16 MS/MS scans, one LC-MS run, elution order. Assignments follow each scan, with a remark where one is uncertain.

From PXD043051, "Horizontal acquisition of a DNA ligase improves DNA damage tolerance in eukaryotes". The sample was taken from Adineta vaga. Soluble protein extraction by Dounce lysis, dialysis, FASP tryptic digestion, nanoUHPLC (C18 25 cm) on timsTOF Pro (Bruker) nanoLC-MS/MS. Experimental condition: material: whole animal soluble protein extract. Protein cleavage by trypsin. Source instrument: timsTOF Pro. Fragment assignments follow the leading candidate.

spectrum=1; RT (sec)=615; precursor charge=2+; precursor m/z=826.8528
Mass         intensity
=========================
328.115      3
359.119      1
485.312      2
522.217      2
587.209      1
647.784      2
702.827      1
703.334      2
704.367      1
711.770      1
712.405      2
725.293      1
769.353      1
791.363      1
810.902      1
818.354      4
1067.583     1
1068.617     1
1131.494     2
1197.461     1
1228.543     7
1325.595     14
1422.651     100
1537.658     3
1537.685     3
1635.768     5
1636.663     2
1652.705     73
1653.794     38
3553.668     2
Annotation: y(9) (1131.494) | y(10) +P (1228.543) | y(11) +P (1325.595) | y(12) +P (1422.651) | y(13) +D (1537.685) | y(13)++ (769.353) | b(3) +DDP (328.115) | b(5) +PP (522.217) | y(12)-H2O++ (702.827) | p-NH3++ (818.354) | p (1652.705) | int. DEN (359.119) | y(12)-H2O++ isotope (703.334)
Candidates, best first:
1. DDPPPPEDDENREK (90%)
Molecular formula: C67H101N19O30 | Measured neutral mass: 1651.691 Da

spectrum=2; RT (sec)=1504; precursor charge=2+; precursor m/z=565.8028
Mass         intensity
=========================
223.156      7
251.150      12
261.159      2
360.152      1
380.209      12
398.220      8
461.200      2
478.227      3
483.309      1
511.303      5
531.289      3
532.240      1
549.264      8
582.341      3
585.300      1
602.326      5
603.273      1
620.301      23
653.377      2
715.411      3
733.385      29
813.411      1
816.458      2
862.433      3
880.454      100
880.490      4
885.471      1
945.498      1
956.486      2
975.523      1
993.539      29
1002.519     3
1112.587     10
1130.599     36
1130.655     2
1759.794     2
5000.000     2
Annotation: y(4) (478.227) | y(5) +A (549.264) | y(6) +A (620.301) | y(7) +I (733.385) | y(8) +F (880.454) | y(9) +L (993.539) | b(2) +HL (251.150) | b(3) +F (398.220) | b(4) +I (511.303) | b(5) +A (582.341) | b(6) +A (653.377) | b(9) +TSD (956.486) | y(3)-NH3 (360.152) | y(4)-NH3 (461.200) | y(5)-NH3 (532.240) | y(6)-NH3 (603.273) | y(9)-H2O (975.523) | b(3)-H2O (380.209) | a(2) (223.156) | a(4) (483.309) | p (1130.599) | int. LF (261.159)
Candidates, best first:
1. HLFIAATSDR (99%)
Molecular formula: C50H79N15O15 | Measured neutral mass: 1129.591 Da

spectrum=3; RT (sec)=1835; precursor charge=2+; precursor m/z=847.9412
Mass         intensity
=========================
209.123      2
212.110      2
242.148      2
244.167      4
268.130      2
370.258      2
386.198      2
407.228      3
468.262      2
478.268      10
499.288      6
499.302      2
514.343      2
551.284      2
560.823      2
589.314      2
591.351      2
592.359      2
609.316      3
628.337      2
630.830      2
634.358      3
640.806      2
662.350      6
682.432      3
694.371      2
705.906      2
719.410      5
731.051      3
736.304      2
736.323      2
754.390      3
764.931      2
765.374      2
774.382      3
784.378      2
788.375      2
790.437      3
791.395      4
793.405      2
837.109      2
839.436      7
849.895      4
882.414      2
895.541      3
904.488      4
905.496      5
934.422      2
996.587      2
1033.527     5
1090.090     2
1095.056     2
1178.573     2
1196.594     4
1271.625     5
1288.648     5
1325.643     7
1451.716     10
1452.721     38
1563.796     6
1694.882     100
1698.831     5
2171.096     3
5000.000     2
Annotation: y(2) +PK (244.167) | y(3) +Y (407.228) | y(4) +A (478.268) | y(5) +I (591.351) | y(6) +Q (719.410) | y(7) +A (790.437) | y(8) +N (904.488) | y(9) +E (1033.527) | y(10) +Y (1196.594) | y(11) +E (1325.643) | b(2) +LQ (242.148) | b(4) +KE (499.288) | b(5) +Y (662.350) | b(6) +E (791.395) | b(10)++ (609.316) | b(11) +A (1288.648) | b(12) +Y (1451.716) | y(10)-H2O (1178.573) | y(13)-H2O (1563.796) | b(11)-NH3 (1271.625) | a(5) (634.358) | p-NH3++ (839.436) | p (1694.882) | y(8) isotope (905.496)
Candidates, best first:
1. LQKEYENAQIAYPK (99%)
Molecular formula: C77H119N19O24 | Measured neutral mass: 1693.868 Da

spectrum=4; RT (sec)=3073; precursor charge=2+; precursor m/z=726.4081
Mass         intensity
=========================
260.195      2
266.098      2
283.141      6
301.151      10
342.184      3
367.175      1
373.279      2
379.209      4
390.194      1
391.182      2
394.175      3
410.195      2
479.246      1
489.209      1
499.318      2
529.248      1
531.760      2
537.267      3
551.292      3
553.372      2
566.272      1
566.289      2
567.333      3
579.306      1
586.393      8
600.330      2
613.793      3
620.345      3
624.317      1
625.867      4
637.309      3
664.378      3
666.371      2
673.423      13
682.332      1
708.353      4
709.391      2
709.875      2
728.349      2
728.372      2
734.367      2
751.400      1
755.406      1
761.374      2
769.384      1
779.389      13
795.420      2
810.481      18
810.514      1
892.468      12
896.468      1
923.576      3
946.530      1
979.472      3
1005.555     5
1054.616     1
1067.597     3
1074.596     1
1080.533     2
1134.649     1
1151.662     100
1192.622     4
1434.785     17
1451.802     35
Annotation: y(2) +LK (260.195) | y(3) +L (373.279) | y(6) +AAA (586.393) | y(7) +S (673.423) | y(8) +H (810.481) | y(9) +L (923.576) | y(10) +M (1054.616) | y(11) +P (1151.662) | y(12)++ +V (625.867) | b(3) +NSV (301.151) | b(5) +PM (529.248) | b(7) +LH (779.389) | b(7)++ (390.194) | b(12) (1192.622) | y(11)-NH3 (1134.649) | y(11)-H2O++ (567.333) | b(3)-H2O (283.141) | b(6)-H2O (624.317) | b(7)-H2O (761.374) | b(11)-NH3++ (531.760) | p (1451.802) | int. PML (342.184) | int. HSAA (367.175) | int. PMLH (479.246) | int. PMLHS (566.272) | int. PMLHSA (637.309)
Candidates, best first:
1. NSVPMLHSAAALLK (99%)
Molecular formula: C64H110N18O18S | Measured neutral mass: 1450.802 Da

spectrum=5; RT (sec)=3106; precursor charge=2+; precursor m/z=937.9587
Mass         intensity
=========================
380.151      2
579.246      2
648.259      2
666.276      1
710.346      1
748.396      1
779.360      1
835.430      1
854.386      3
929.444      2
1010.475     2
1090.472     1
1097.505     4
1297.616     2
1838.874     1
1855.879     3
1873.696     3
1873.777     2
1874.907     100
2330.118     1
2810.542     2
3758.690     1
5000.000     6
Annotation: y(6) (748.396) | y(7) +S (835.430) | b(6) (710.346) | p-NH3++ (929.444) | p (1874.907)
Candidates, best first:
1. KYTGPYGSWSPEYLAR (60%)
Measured neutral mass: 1873.903 Da

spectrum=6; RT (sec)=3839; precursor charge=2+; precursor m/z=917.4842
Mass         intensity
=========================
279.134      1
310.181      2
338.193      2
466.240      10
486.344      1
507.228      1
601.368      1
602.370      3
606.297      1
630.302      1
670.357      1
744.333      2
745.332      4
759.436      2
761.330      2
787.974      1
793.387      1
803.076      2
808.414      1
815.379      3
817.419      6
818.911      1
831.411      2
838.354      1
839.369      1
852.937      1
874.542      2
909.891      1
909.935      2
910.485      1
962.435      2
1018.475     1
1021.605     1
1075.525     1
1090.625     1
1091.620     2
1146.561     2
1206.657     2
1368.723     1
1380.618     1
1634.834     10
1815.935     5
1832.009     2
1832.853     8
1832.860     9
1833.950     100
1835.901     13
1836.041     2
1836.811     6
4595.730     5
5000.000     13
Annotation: y(4) (486.344) | y(5) +D (601.368) | y(7) +AS (759.436) | y(10) +AFL (1090.625) | y(12) +YD (1368.723) | y(14)++ +HQ (817.419) | b(4) (466.240) | b(6) +YD (744.333) | b(7) +A (815.379) | b(8) +F (962.435) | b(9) +L (1075.525) | b(10) +A (1146.561) | y(14)-H2O++ (808.414) | p (1833.950)
Candidates, best first:
1. LSHQYDAFLASDVVIR (90%)
Molecular formula: C83H128N22O25 | Measured neutral mass: 1832.954 Da

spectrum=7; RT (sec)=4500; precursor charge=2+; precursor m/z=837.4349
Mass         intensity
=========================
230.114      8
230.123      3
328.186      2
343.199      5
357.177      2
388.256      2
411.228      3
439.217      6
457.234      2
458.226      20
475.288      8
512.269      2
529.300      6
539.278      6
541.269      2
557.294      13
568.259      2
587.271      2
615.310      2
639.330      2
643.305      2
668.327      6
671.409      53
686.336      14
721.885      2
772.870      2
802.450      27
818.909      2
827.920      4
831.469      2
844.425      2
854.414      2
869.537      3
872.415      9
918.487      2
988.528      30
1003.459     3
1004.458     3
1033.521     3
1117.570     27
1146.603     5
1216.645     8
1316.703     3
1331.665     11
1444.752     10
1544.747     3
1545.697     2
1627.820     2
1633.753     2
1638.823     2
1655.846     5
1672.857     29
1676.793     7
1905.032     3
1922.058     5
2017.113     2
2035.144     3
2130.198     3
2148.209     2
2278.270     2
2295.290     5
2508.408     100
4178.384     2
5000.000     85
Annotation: y(3) +QLK (388.256) | y(4) +S (475.288) | y(6) +PV (671.409) | y(7) +M (802.450) | y(8) +W (988.528) | y(9) +E (1117.570) | y(10) +V (1216.645) | y(11) +D (1331.665) | y(12) +L (1444.752) | b(2) +TQ (230.114) | b(3) +L (343.199) | b(4) +D (458.226) | b(5) +V (557.294) | b(6) +E (686.336) | b(7) +W (872.415) | b(8) +M (1003.459) | b(5)-H2O (539.278) | b(6)-H2O (668.327) | b(7)-H2O (854.414) | a(5) (529.300) | a(7) (844.425) | int. LDV (328.186) | int. QLD (357.177) | b(8) isotope (1004.458)
Candidates, best first:
1. TQLDVEWMPVSQLK (99%)
Molecular formula: C75H120N18O23S | Measured neutral mass: 1672.855 Da
Looks chimeric with: NVFIIGATNRPDIIDSAILRPGR, charge 3, m/z 836.81; its peaks: y(8) (869.537) | y(18) (1922.058) | y(19) (2035.144) | y(21) (2295.290)

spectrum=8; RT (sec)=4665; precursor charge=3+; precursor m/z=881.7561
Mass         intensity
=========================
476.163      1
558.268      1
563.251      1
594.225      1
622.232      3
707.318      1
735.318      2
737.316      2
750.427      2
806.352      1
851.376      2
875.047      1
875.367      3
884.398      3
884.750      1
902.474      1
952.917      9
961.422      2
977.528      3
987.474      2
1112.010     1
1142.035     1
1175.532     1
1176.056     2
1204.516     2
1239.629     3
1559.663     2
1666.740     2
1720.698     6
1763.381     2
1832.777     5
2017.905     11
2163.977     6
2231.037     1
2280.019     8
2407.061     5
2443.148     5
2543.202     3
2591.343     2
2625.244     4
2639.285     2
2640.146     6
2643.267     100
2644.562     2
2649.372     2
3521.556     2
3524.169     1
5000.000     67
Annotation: y(8) (977.528) | y(10) +DF (1239.629) | y(20) (2443.148) | b(9) (987.474) | b(14) (1666.740) | p (2643.267)
Candidates, best first:
1. VTDSAELRDEC[Carbamidomethyl]KDFIDNVLEFK (60%)
Measured neutral mass: 2642.246 Da

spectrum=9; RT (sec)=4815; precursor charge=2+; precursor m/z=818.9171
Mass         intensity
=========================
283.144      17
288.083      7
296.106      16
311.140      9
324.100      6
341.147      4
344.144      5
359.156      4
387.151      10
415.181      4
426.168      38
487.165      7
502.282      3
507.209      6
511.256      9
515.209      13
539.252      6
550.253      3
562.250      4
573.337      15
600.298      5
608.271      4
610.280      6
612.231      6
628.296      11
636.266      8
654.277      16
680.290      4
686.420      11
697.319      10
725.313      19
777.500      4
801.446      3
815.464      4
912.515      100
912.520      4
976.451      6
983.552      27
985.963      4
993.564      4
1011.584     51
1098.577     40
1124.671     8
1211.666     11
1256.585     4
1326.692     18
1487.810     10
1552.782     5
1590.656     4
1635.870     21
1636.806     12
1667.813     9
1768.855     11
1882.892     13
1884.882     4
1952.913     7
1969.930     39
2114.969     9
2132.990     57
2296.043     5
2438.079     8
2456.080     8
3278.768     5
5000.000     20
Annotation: y(5) (573.337) | y(6) +I (686.420) | y(7) +E (815.464) | y(8) +P (912.515) | y(9) +A (983.552) | y(10) +D (1098.577) | y(11) +L (1211.666) | y(12) +D (1326.692) | b(2) +FY (311.140) | b(3) +D (426.168) | b(4) +L (539.252) | b(5) +D (654.277) | b(6) +A (725.313) | b(5)-H2O (636.266) | a(2) (283.144) | a(4) (511.256) | a(6) (697.319) | int. DLD (344.144) | int. DLDA (415.181) | int. YDLD (507.209)
Candidates, best first:
1. FYDLDAPEIGELVR (99%)
Molecular formula: C75H113N17O24 | Measured neutral mass: 1635.820 Da

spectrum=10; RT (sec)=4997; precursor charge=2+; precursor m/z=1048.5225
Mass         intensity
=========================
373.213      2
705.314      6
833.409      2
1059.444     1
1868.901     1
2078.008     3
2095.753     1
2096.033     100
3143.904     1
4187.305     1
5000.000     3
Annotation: y(5) (705.314) | y(6) +K (833.409) | y(15) (1868.901) | p (2096.033)
Candidates, best first:
1. NLLLSDEFSIMKPWC[Carbamidomethyl]SR (60%)
Measured neutral mass: 2095.030 Da

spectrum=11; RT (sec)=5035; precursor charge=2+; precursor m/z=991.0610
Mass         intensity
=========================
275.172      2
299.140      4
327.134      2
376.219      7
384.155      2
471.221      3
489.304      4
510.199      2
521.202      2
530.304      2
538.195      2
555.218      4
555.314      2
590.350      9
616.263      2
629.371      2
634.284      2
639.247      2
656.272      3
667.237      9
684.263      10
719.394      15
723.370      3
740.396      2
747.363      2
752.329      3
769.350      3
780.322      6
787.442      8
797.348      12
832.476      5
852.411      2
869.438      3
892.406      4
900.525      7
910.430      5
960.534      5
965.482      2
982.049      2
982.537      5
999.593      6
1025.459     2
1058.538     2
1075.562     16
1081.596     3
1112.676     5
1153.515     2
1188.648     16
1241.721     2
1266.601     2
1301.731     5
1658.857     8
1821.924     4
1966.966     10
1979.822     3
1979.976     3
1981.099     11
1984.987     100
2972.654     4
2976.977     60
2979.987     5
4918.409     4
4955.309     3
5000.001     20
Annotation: y(4) (530.304) | y(5) +V (629.371) | y(7) +GT (787.442) | y(8) +L (900.525) | y(9) +V (999.593) | y(10) +I (1112.676) | y(11) +E (1241.721) | b(5) (555.314) | b(7) +NA (740.396) | b(8) +E (869.438) | b(10) +IV (1081.596) | b(7)-NH3 (723.370) | b(8)-NH3 (852.411) | b(9)-NH3 (965.482) | p-H2O++ (982.049) | p (1981.099)
Candidates, best first:
1. LVDNLNAEIVLGTVQNIR (90%)
Molecular formula: C86H149N25O28 | Measured neutral mass: 1980.107 Da

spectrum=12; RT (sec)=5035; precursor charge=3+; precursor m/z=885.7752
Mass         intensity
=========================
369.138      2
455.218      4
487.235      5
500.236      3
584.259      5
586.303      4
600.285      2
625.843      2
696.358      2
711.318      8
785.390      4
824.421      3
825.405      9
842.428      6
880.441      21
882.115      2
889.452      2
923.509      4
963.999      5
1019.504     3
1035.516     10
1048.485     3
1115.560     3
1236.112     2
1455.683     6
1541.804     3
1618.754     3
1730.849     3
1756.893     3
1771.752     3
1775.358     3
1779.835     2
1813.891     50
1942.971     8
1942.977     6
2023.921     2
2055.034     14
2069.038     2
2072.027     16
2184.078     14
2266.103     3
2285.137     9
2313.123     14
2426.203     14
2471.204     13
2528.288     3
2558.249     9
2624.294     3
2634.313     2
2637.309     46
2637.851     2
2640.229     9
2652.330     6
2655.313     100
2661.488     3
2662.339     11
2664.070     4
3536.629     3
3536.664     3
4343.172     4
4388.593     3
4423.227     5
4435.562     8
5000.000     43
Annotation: y(8) (1048.485) | y(13)++ (785.390) | y(15) +PF (1813.891) | y(16)++ +I (963.999) | y(17) +Q (2055.034) | y(18) +E (2184.078) | y(19) +E (2313.123) | y(20) +L (2426.203) | b(7) (842.428) | y(17)-NH3++ (1019.504) | b(4)-NH3 (455.218) | b(5)-NH3 (584.259) | b(7)-H2O (824.421) | b(7)-NH3 (825.405) | p (2655.313) | int. LEEQ (500.236)
Candidates, best first:
1. QTLEEQIPFLSAIHEQEMNELR (90%)
Molecular formula: C115H183N31O39S | Measured neutral mass: 2654.304 Da

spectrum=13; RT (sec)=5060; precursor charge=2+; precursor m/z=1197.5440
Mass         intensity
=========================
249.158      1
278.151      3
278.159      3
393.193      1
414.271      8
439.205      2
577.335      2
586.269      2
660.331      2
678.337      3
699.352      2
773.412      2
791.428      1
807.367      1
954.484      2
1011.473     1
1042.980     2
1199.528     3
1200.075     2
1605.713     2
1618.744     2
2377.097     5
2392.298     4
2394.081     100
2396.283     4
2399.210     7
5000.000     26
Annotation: y(2) +MK (278.151) | y(5) +WVD (678.337) | y(6) +E (807.367) | b(3) +YFQ (439.205) | b(4) +F (586.269) | b(5) +I (699.352) | p (2394.081)
Candidates, best first:
1. YFQFIQDC[Carbamidomethyl]EDLKEWVDMK (90%)
Molecular formula: C109H156N24O33S2 | Measured neutral mass: 2393.073 Da

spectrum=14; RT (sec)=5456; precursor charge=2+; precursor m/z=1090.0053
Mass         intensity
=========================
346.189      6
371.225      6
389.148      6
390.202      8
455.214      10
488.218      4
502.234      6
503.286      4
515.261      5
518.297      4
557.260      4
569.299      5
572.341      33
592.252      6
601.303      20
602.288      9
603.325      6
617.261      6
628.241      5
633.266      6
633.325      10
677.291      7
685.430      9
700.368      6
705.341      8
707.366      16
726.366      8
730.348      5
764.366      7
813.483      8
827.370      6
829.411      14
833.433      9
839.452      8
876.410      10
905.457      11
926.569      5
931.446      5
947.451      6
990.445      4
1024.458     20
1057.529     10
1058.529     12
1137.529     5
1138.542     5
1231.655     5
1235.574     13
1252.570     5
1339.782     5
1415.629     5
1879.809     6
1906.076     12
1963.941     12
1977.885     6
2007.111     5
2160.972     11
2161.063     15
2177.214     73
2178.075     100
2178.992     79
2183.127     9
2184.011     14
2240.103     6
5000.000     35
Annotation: y(3) +DQK (390.202) | y(4) +I (503.286) | y(6) +GF (707.366) | y(9) +SDD (1024.458) | y(10) +I (1137.529) | y(11) +D (1252.570) | y(12) +Y (1415.629) | y(16) (1879.809) | b(4) (371.225) | b(5) +F (518.297) | b(6) +D (633.325) | b(7) +M (764.366) | p (2178.992) | y(10) isotope (1138.542)
Candidates, best first:
1. LSVAFDMYDISDDGFIDQK (90%)
Molecular formula: C97H143N21O34S | Measured neutral mass: 2177.996 Da

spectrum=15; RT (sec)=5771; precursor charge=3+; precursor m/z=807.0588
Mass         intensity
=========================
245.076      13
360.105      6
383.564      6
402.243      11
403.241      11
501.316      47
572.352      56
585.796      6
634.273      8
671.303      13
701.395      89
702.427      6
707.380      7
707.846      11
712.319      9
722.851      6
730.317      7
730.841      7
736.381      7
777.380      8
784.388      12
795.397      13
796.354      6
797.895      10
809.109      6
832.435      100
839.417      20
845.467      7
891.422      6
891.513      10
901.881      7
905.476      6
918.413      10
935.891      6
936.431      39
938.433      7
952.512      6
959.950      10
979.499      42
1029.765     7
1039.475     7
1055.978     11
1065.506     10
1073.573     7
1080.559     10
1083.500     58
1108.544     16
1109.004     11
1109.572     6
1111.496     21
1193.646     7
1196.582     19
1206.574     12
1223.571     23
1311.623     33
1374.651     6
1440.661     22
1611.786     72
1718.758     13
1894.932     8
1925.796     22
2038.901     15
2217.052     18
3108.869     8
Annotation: y(3) +VQR (402.243) | y(4) +V (501.316) | y(5) +A (572.352) | y(6) +E (701.395) | y(7) +M (832.435) | y(8) +F (979.499) | y(9) +E (1108.544) | y(10) +D (1223.571) | b(8) (936.431) | b(9) +F (1083.500) | b(10) +L (1196.582) | b(11) +D (1311.623) | b(12) +E (1440.661) | b(14) +FM (1718.758) | b(8)-H2O (918.413) | b(12)-NH3++ (712.319) | int. DE (245.076)
Candidates, best first:
1. VTGKEYEEFLDEFMEAVVQR (99%)
Molecular formula: C108H163N25O36S | Measured neutral mass: 2418.155 Da

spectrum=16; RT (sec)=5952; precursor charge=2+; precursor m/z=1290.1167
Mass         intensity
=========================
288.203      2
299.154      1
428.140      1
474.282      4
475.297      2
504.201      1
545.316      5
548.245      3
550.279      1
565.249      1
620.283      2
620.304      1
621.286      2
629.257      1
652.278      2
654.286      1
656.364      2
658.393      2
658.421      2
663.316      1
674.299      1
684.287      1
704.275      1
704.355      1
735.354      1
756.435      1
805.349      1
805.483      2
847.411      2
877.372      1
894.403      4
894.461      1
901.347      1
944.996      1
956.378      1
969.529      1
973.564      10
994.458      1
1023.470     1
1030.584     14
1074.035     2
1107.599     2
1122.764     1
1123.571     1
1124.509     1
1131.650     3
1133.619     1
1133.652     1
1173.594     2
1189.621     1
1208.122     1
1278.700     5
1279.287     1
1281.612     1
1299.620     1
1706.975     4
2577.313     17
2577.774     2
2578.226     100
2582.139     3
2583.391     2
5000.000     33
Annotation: y(2) +LR (288.203) | y(3) +W (474.282) | y(4) +A (545.316) | y(5) +L (658.393) | y(6) +F (805.483) | y(8) +PA (973.564) | y(9) +G (1030.584) | y(10) +T (1131.650) | y(11) +F (1278.700) | b(5) (565.249) | b(6) +S (652.278) | b(8) +EI (894.403) | b(8)-NH3 (877.372) | p-NH3++ (1281.612)
Candidates, best first:
1. MGFTQSEIDEYFTGPAFLAWLR (95%)
Molecular formula: C121H171N27O34S | Measured neutral mass: 2578.219 Da